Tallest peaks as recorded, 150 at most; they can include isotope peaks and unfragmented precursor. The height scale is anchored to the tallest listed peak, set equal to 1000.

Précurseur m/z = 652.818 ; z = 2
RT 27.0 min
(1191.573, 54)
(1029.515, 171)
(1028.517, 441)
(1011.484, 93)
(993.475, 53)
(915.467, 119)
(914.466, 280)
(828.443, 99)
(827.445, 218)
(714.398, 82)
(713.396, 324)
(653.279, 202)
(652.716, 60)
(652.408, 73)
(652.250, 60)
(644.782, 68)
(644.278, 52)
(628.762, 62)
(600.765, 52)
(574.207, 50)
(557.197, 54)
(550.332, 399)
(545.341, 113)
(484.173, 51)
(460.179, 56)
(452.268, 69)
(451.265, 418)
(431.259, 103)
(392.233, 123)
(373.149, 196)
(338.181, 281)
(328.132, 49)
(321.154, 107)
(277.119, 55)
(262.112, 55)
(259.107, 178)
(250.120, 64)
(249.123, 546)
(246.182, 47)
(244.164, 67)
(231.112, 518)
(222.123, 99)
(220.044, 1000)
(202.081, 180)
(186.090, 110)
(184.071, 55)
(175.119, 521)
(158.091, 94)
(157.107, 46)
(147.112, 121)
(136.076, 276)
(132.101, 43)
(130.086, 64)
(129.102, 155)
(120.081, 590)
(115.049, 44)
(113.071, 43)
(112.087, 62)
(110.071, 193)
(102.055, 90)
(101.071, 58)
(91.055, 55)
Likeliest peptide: EFNSNYVLYR
Confidence: 99%
Other candidates: -
Monoisotopic mass: 1303.6197 Da
Matched intensity: 60%
Neutral mass: 1303.621 Da
Peak assignments: 102.055 a1; 112.087 imm R-NH3; 120.081 imm F; 136.076 imm Y; 157.107 y1-H2O; 158.091 y1-NH3; 175.119 y1; 184.071 int NS-H2O; 202.081 int NS; 249.123 a2; 259.107 b2-H2O; 277.119 b2; 321.154 y2-NH3; 338.181 y2; 373.149 b3-H2O; 451.265 y3; 452.268 y3 iso1; 460.179 b4-H2O; 550.332 y4; 713.396 y5; 714.398 y5 iso1; 827.445 y6; 828.443 y6 iso1; 914.466 y7; 915.467 y7 iso1; 1011.484 y8-NH3; 1028.517 y8; 1029.515 y8 iso1

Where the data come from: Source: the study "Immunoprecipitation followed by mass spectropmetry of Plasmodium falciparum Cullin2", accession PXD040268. Species: Plasmodium falciparum 3D7. Experimental condition: material: asexual blood-stage parasites (saponin-isolated); genotype: PfCullin-2-cDDHA knock-in (HA-tagged); treatment: bait PfCullin-2-HA; extract: anti-HA immunoprecipitate. Digested with trypsin. These are HCD spectra acquired on Q Exactive HF.